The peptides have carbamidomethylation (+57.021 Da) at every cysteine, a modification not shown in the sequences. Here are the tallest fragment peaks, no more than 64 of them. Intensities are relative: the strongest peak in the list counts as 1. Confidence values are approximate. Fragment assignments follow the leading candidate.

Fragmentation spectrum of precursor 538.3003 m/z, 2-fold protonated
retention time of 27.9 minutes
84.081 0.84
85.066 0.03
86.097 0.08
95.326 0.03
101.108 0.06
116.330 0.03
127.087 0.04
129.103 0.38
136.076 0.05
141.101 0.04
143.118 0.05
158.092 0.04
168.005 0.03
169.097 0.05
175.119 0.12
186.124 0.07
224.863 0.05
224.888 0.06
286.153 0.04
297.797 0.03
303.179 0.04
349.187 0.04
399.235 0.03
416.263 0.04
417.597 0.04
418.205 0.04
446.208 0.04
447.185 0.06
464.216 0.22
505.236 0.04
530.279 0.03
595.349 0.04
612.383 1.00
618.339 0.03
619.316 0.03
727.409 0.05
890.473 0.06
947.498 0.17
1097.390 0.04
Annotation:
m/z 175.119: y1+
m/z 303.179: y3+
m/z 416.263: y4+
m/z 612.383: y6+
m/z 727.409: y7+
m/z 890.473: y8+
m/z 947.498: y9+
m/z 186.124: b2+
m/z 349.187: b3+
m/z 464.216: b4+
m/z 158.092: y1-NH3+
m/z 286.153: y3-NH3+
m/z 399.235: y4-NH3+
m/z 595.349: y6-NH3+
m/z 169.097: b2-NH3+
m/z 446.208: b4-H2O+
m/z 447.185: b4-NH3+
m/z 101.108: a1+
m/z 84.081: Imm-K-NH3
m/z 86.097: Imm-L/I
m/z 136.076: Imm-Y
Sequence: KGYDPVLGAR
Estimated confidence: very strong, 99%
Theoretical neutral mass: 1074.5822 Da
Bonds covered: 7 of 9
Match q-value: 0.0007
Protein match: ATP-dependent Clp protease ATP-binding subunit (OGH68_20580, A0ABY6ICN5)
Neutral mass: 1074.586 Da
Residues whose order the peaks leave open: P5-V6, G8-A9

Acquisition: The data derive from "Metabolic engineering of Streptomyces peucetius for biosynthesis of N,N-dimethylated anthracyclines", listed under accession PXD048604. Derived from Streptomyces peucetius subsp. caesius. The enzyme used for digestion was trypsin. Recorded with HCD fragmentation (instrument: Q Exactive HF).